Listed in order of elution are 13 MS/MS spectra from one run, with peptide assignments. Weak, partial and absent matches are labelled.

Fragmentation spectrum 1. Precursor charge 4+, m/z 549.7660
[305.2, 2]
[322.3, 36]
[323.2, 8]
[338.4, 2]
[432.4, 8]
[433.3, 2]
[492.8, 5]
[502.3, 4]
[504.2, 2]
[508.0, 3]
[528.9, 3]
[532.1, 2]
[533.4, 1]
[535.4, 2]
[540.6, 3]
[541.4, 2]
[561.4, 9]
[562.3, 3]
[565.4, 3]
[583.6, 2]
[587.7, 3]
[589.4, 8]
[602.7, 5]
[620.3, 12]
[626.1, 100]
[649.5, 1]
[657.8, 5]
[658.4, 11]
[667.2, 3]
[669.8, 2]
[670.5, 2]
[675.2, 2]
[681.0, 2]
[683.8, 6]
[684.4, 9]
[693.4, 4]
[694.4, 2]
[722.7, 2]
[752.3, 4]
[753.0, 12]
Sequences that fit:
* [+229.1629]-SDEFRPQNYHQQDFR	0.99
Chemical formula: C93[13C]4H139N28[15N]O30
Error: +0.1 ppm
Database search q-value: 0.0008
Taxon: Homo sapiens
Residues the ladder does not order: S1-D2, F4-H10, Q12-D13, F14-R15
Interpreted peaks: 322.3 -> y2, 432.4 -> b2, 433.3 -> b2+i, 561.4 -> b3, 562.3 -> b3+i, 565.4 -> y4, 626.1 -> b13^3, 693.4 -> y5, 694.4 -> y5+i

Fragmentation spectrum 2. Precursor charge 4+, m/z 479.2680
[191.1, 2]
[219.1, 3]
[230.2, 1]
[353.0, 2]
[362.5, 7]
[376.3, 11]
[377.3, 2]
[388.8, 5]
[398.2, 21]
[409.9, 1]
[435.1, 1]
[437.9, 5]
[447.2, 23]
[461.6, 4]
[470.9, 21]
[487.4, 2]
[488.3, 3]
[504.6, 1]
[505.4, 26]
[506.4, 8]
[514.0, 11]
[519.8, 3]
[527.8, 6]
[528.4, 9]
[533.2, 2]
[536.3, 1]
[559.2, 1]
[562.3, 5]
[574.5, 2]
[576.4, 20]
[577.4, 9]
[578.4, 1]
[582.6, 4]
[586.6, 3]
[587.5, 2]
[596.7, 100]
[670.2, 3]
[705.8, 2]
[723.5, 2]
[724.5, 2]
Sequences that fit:
* [+229.1629]-EEAERPLHFAEK[+229.1629]	0.99
Chemical formula: C80[13C]8H138N20[15N]2O25
Error: +0.9 ppm
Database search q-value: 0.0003
Taxon: Homo sapiens
Residues the ladder does not order: E1-H8
Interpreted peaks: 362.5 -> y4^2, 376.3 -> y1, 377.3 -> y1+i, 398.2 -> b8^3, 505.4 -> y2, 506.4 -> y2+i, 576.4 -> y3, 577.4 -> y3+i, 596.7 -> b8^2, 723.5 -> y4

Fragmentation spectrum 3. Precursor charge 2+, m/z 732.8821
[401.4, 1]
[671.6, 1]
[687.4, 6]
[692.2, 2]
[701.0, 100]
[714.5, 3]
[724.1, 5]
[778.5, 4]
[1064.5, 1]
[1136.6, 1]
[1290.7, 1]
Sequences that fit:
* [+229.1629]-VNEDTM[+15.9949]ELIR	0.80
* [+229.1629]-VNEDTM[+15.9949]ELLR	0.10
The sequence fits with Ile and with Leu.
Interpreted peaks, assuming the first: 401.4 -> y3, 687.4 -> b4, 724.1 -> precursor-18^2, 778.5 -> y6, 1064.5 -> b7, 1136.6 -> y9, 1290.7 -> b9

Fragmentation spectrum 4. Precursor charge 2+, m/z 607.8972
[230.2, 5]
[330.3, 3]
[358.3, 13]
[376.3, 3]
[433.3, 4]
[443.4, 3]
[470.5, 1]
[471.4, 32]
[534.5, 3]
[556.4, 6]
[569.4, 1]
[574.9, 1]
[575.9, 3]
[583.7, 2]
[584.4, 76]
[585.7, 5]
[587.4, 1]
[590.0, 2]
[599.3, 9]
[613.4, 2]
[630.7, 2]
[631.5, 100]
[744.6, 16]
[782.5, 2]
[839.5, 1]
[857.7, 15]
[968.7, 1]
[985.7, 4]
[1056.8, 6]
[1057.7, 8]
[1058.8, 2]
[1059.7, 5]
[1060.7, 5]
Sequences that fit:
* [+229.1629]-QLIPTGK[+229.1629]	0.99
Chemical formula: C50[13C]8H101N11[15N]2O14
Error: -0.1 ppm
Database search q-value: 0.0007
Taxon: Homo sapiens
Residues the ladder does not order: none
Interpreted peaks: 330.3 -> a1, 358.3 -> b1, 376.3 -> y1, 433.3 -> y2, 443.4 -> a2, 471.4 -> b2, 534.5 -> y3, 556.4 -> a3, 584.4 -> b3, 599.3 -> precursor-18^2, 613.4 -> y4-18, 631.5 -> y4, 744.6 -> y5, 782.5 -> b5, 857.7 -> y6

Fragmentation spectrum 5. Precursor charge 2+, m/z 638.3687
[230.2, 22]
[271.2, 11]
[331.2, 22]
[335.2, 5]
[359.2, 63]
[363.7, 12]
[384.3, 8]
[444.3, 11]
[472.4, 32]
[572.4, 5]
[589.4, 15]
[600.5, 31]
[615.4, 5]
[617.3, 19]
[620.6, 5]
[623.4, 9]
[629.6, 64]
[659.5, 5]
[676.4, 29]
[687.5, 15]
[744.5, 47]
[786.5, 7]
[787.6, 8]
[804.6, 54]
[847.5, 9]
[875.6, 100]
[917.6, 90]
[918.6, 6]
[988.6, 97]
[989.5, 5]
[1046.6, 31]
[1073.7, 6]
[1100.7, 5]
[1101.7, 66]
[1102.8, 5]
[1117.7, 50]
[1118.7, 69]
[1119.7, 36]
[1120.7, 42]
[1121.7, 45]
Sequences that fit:
* [+229.1629]-EIQSGMLLR	0.99
Chemical formula: C52[13C]4H99N14[15N]O16S
Error: +0.7 ppm
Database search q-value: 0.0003
Taxon: Homo sapiens
Residues the ladder does not order: none
Interpreted peaks: 271.2 -> y2-17, 331.2 -> a1, 359.2 -> b1, 384.3 -> y3-17, 444.3 -> a2, 472.4 -> b2, 589.4 -> y5, 600.5 -> b3, 629.6 -> precursor-18^2, 676.4 -> y6, 687.5 -> b4, 744.5 -> b5, 786.5 -> y7-18, 787.6 -> y7-17, 804.6 -> y7, 847.5 -> a6, 875.6 -> b6, 917.6 -> y8, 918.6 -> y8+i, 988.6 -> b7, 989.5 -> b7+i, 1073.7 -> a8, 1101.7 -> b8, 1102.8 -> b8+i

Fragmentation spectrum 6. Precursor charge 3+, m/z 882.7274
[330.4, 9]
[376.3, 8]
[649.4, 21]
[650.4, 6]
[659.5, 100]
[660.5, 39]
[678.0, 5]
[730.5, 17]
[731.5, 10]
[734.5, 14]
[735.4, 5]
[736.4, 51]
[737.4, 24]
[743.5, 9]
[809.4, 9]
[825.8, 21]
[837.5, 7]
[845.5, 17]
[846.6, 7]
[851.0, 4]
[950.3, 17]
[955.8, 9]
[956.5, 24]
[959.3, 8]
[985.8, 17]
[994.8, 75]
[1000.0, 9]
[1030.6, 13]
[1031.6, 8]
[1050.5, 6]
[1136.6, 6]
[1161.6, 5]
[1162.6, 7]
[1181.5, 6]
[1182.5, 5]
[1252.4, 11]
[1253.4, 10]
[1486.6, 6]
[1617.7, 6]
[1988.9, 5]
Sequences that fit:
* [+229.1629]-TC[+57.0215]SASPGC[+57.0215]C[+57.0215]GSMMGQDAPWK[+229.1629]	0.90
Chemical formula: C102[13C]8H174N28[15N]2O35S5
Error: +1.3 ppm
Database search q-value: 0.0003
Taxon: Homo sapiens
Residues the ladder does not order: T1-A4, P6-C8, C9-S11, P18-W19
Interpreted peaks: 330.4 -> y3^2, 376.3 -> y1, 649.4 -> b4, 650.4 -> b4+i, 659.5 -> y3, 660.5 -> y3+i, 678.0 -> b11^2, 730.5 -> y4, 731.5 -> y4+i, 734.5 -> b12-18^2, 736.4 -> b5, 737.4 -> b5+i, 743.5 -> b12^2, 837.5 -> b14^2, 845.5 -> y5, 846.6 -> y5+i, 950.3 -> b16-18^2 or b16-17^2, 955.8 -> y15^2, 959.3 -> b16^2, 985.8 -> b17-18^2 or b17-17^2, 994.8 -> b17^2, 1030.6 -> y7, 1031.6 -> y7+i, 1050.5 -> b8, 1161.6 -> y8

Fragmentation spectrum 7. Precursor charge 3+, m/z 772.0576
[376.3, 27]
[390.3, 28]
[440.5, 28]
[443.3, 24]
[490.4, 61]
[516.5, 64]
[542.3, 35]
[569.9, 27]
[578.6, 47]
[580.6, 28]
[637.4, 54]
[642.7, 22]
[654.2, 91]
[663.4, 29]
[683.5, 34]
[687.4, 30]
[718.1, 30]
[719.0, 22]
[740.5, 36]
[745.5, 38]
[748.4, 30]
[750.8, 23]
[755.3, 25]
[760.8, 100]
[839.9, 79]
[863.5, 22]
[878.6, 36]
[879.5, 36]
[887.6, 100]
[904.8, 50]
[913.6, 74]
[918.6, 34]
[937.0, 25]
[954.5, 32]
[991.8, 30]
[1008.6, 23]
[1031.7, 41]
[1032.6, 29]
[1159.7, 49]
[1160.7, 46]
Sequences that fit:
* [+229.1629]-ISENMNLQFENQM[+15.9949]NK[+229.1629]	0.99
Chemical formula: C92[13C]8H162N24[15N]2O32S2
Error: +0.5 ppm
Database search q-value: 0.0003
Taxon: Homo sapiens
Residues the ladder does not order: I1-E3, N4-N6, N11-Q12
Interpreted peaks: 376.3 -> y1, 440.5 -> y5^2, 490.4 -> y2, 516.5 -> b7^2, 578.6 -> y7^2, 580.6 -> b8^2, 637.4 -> y3, 642.7 -> y8^2, 654.2 -> b9^2, 748.4 -> y4-17, 839.9 -> b12^2, 878.6 -> y12^2, 879.5 -> y5, 918.6 -> b6, 1008.6 -> y6, 1031.7 -> b7, 1032.6 -> b7+i, 1159.7 -> b8, 1160.7 -> b8+i

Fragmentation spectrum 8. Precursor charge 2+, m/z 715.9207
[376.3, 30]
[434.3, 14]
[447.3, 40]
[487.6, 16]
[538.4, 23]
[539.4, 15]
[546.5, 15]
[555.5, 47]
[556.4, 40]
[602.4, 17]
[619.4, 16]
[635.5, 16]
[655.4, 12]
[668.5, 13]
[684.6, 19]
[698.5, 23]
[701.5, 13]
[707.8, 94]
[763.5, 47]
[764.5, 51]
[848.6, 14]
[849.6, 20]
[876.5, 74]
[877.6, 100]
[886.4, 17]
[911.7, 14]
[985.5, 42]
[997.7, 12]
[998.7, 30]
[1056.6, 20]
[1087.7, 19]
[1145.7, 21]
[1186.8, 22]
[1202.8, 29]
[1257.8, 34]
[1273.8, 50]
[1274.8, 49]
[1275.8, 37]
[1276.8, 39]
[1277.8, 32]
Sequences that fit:
* [+229.1629]-GFSNQIPLVAR	0.90
Chemical formula: C62[13C]4H108N17[15N]O17
Error: +1.7 ppm
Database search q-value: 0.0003
Taxon: Homo sapiens
Residues the ladder does not order: G1-F2, S3-N4, P7-R11
Interpreted peaks: 434.3 -> b2, 538.4 -> y5-17, 555.5 -> y5, 635.5 -> b4, 668.5 -> y6, 707.8 -> precursor-17^2, 763.5 -> b5, 848.6 -> a6, 876.5 -> b6, 997.7 -> y9

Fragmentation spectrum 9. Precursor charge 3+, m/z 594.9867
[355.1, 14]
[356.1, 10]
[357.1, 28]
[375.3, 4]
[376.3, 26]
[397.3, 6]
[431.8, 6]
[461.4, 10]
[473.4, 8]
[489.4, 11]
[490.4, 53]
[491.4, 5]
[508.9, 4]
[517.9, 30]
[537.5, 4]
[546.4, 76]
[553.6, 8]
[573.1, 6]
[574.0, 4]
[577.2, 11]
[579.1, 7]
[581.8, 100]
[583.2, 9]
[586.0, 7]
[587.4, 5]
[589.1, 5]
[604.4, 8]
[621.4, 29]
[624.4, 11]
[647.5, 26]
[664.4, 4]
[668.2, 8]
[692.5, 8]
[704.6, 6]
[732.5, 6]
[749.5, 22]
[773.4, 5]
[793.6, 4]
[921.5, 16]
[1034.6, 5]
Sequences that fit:
* [+229.1629]-TDFAEQLGAMNK[+229.1629]	0.99
Chemical formula: C72[13C]8H129N17[15N]2O24S
Error: -0.3 ppm
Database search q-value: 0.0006
Taxon: Homo sapiens
Residues the ladder does not order: T1-A4
Interpreted peaks: 375.3 -> y5^2, 376.3 -> y1, 431.8 -> y6^2, 461.4 -> b6^2, 473.4 -> y2-17, 490.4 -> y2, 491.4 -> y2+i, 508.9 -> b7-18^2, 517.9 -> b7^2, 537.5 -> b8-18^2, 546.4 -> b8^2, 581.8 -> b9^2, 589.1 -> precursor-18^3, 604.4 -> y3-17, 621.4 -> y3, 647.5 -> b10^2, 664.4 -> b4, 692.5 -> y4, 704.6 -> b11^2, 732.5 -> y5-17, 749.5 -> y5, 793.6 -> b5, 921.5 -> b6, 1034.6 -> b7

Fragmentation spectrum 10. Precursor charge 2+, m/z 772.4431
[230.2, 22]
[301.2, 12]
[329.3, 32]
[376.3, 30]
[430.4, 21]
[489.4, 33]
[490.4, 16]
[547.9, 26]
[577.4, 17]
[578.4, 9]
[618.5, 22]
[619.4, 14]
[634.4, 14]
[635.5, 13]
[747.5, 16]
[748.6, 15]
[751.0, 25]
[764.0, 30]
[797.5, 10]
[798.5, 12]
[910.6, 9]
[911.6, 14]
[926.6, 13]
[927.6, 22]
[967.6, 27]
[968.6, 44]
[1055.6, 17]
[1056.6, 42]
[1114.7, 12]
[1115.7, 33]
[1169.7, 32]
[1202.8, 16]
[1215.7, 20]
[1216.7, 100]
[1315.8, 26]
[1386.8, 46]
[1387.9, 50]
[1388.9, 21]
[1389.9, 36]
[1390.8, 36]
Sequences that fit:
* [+229.1629]-VTFGYEELK[+229.1629]	0.99
Chemical formula: C67[13C]8H116N12[15N]2O20
Error: +1.1 ppm
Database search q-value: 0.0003
Taxon: Homo sapiens
Residues the ladder does not order: none
Interpreted peaks: 301.2 -> a1, 329.3 -> b1, 376.3 -> y1, 430.4 -> b2, 489.4 -> y2, 577.4 -> b3, 578.4 -> b3+i, 618.5 -> y3, 634.4 -> b4, 747.5 -> y4, 797.5 -> b5, 910.6 -> y5, 926.6 -> b6, 967.6 -> y6, 1055.6 -> b7, 1114.7 -> y7, 1215.7 -> y8

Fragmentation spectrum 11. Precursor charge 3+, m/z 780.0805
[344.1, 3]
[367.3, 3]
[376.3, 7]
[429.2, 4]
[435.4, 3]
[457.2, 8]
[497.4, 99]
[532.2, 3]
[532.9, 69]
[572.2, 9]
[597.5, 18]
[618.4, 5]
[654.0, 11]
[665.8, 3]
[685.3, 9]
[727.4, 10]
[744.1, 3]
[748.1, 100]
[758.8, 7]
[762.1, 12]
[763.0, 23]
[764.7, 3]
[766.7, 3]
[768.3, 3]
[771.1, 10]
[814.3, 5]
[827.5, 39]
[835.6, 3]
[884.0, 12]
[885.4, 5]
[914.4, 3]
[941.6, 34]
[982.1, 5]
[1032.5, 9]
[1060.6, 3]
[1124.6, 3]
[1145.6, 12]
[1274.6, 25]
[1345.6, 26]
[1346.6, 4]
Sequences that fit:
* [+42.0106]-ADDIDIEAM[+15.9949]LEAPYK[+229.1629]K[+229.1629]	0.99
Chemical formula: C98[13C]8H170N20[15N]2O34S
Error: +0.7 ppm
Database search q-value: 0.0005
Taxon: Homo sapiens
Residues the ladder does not order: A1-D3, P13-Y14
Interpreted peaks: 344.1 -> b3, 367.3 -> y2^2, 376.3 -> y1, 429.2 -> a4, 457.2 -> b4, 497.4 -> y4^2, 532.9 -> y5^2, 572.2 -> b5, 597.5 -> y6^2, 654.0 -> y7^2, 665.8 -> y13^3, 685.3 -> b6, 727.4 -> y8^2, 763.0 -> y9^2, 814.3 -> b7, 827.5 -> y10^2, 884.0 -> y11^2, 885.4 -> b8, 941.6 -> y12^2, 982.1 -> b15^2, 1032.5 -> b9, 1145.6 -> b10, 1274.6 -> b11, 1345.6 -> b12, 1346.6 -> b12+i

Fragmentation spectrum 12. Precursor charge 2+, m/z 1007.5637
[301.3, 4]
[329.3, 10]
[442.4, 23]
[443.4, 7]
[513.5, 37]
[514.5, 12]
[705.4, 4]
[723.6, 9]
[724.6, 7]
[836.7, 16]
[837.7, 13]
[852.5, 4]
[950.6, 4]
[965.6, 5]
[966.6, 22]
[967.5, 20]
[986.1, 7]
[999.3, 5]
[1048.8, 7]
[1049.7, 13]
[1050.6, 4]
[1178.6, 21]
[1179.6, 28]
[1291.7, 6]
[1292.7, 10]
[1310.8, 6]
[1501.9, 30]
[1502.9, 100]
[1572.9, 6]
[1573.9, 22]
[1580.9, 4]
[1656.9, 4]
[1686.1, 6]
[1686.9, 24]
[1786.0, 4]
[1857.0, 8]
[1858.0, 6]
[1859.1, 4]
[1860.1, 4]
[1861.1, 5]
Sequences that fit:
* [+229.1629]-VLAPILPDNFSTPTGSR	0.99
Chemical formula: C88[13C]4H149N22[15N]O27
Error: +1.5 ppm
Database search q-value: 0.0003
Taxon: Homo sapiens
Residues the ladder does not order: P4-I5, P7-D8, S11-R17
Interpreted peaks: 329.3 -> b1, 442.4 -> b2, 443.4 -> b2+i, 513.5 -> b3, 514.5 -> b3+i, 705.4 -> y7, 723.6 -> b5, 836.7 -> b6, 852.5 -> y8, 966.6 -> y9, 1048.8 -> b8, 1178.6 -> y11, 1291.7 -> y12, 1292.7 -> b10-17, 1501.9 -> y14, 1572.9 -> y15, 1686.1 -> y16

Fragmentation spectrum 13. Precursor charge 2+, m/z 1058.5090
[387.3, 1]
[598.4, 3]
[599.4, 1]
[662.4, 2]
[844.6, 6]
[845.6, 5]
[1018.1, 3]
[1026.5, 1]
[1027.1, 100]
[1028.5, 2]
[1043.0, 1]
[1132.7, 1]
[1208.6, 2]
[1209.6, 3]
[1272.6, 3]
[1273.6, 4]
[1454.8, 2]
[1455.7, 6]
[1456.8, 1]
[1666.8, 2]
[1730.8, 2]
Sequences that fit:
* [+229.1629]-GM[+15.9949]LDMC[+57.0215]GFDTGALDVIR	0.55
Interpreted peaks: 387.3 -> y3, 598.4 -> y5-17, 599.4 -> y5-17+i, 662.4 -> b4, 844.6 -> y8, 1272.6 -> b9, 1454.8 -> y13

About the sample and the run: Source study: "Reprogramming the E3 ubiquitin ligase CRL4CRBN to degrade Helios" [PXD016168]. Species sampled: Homo sapiens. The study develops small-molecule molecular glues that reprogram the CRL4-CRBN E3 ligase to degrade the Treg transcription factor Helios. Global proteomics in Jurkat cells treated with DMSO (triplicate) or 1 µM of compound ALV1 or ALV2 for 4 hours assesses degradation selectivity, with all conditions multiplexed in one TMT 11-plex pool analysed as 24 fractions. Sample details: run type: fraction series; strain: Jurkat; material: cells; health: T-cell acute lymphoblastic leukemia cell line; time: 4 hours; tmt channels: vehicle (DMSO) x3, ALV1 1 µM, ALV2 1 µM; fraction: 13. For digestion, trypsin was used. Measured on Orbitrap Fusion Lumos (CID). Fragment tolerance: 0.5 m/z.